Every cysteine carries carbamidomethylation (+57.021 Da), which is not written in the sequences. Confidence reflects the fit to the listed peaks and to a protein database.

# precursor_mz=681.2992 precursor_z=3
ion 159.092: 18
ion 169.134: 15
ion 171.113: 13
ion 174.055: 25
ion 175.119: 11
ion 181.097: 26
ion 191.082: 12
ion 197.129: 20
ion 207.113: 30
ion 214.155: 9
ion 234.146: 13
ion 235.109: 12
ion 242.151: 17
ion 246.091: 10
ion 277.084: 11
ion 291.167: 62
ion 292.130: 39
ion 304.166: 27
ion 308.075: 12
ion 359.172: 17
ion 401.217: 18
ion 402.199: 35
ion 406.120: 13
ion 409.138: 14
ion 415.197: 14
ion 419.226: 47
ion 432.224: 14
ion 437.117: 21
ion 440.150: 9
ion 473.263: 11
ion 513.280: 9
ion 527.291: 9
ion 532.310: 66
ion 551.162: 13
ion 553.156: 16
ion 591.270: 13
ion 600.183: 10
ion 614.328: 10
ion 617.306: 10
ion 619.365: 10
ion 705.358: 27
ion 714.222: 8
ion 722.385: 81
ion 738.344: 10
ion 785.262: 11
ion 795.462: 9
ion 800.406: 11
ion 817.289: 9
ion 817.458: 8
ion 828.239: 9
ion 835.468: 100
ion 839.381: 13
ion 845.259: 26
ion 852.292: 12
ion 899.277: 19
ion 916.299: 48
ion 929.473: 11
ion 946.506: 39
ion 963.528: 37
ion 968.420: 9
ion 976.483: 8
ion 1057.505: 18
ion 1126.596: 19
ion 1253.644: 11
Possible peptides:
  MNCM[Oxidation]EYAYQLW[Trp->Kynurenin]LQGSK (confidence 0.90)
Modifications: oxidation on M4 and oxidation to kynurenine on W11; Calculated monoisotopic mass: 2040.8744 Da; Explained intensity: 72%; Precursor neutral mass: 2040.876 Da
Fragment ions:
ion 159.092: 18 [imm W]
ion 169.134: 15 [?]
ion 171.113: 13 [?]
ion 174.055: 25 [?]
ion 175.119: 11 [?]
ion 181.097: 26 [?]
ion 191.082: 12 [?]
ion 197.129: 20 [?]
ion 207.113: 30 [internal YA-CO]
ion 214.155: 9 [internal QL-CO]
ion 234.146: 13 [y2]
ion 235.109: 12 [internal YA]
ion 242.151: 17 [internal QL]
ion 246.091: 10 [b2]
ion 277.084: 11 [internal M[Oxidation]E]
ion 291.167: 62 [y3]
ion 292.130: 39 [internal YQ]
ion 304.166: 27 [internal LW[Trp->Kynurenin]]
ion 308.075: 12 [internal CM[Oxidation]]
ion 359.172: 17 [?]
ion 401.217: 18 [y4-H2O]
ion 402.199: 35 [y4-NH3]
ion 406.120: 13 [b3]
ion 409.138: 14 [?]
ion 415.197: 14 [?]
ion 419.226: 47 [y4]
ion 432.224: 14 [internal QLW[Trp->Kynurenin]]
ion 437.117: 21 [internal CM[Oxidation]E]
ion 440.150: 9 [internal M[Oxidation]EY]
ion 473.263: 11 [y8-H2O^2]
ion 513.280: 9 [?]
ion 527.291: 9 [?]
ion 532.310: 66 [y5]
ion 551.162: 13 [internal NCM[Oxidation]E]
ion 553.156: 16 [b4]
ion 591.270: 13 [?]
ion 600.183: 10 [internal CM[Oxidation]EY]
ion 614.328: 10 [?]
ion 617.306: 10 [?]
ion 619.365: 10 [?]
ion 705.358: 27 [y6-NH3]
ion 714.222: 8 [?]
ion 722.385: 81 [y6]
ion 738.344: 10 [?]
ion 785.262: 11 [?]
ion 795.462: 9 [?]
ion 800.406: 11 [?]
ion 817.289: 9 [?]
ion 817.458: 8 [y7-H2O]
ion 828.239: 9 [b6-NH3]
ion 835.468: 100 [y7]
ion 839.381: 13 [?]
ion 845.259: 26 [b6]
ion 852.292: 12 [?]
ion 899.277: 19 [b7-NH3]
ion 916.299: 48 [b7]
ion 929.473: 11 [?]
ion 946.506: 39 [y8-NH3]
ion 963.528: 37 [y8]
ion 968.420: 9 [?]
ion 976.483: 8 [?]
ion 1057.505: 18 [?]
ion 1126.596: 19 [y9]
ion 1253.644: 11 [?]

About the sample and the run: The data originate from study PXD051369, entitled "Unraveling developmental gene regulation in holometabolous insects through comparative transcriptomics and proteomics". organism=Bombyx mori. Conditions of this sample: material: whole animal; time: egg, freshly laid (white); stage: egg. Protease used: trypsin. Spectra from Orbitrap Exploris 480, fragmentation method HCD.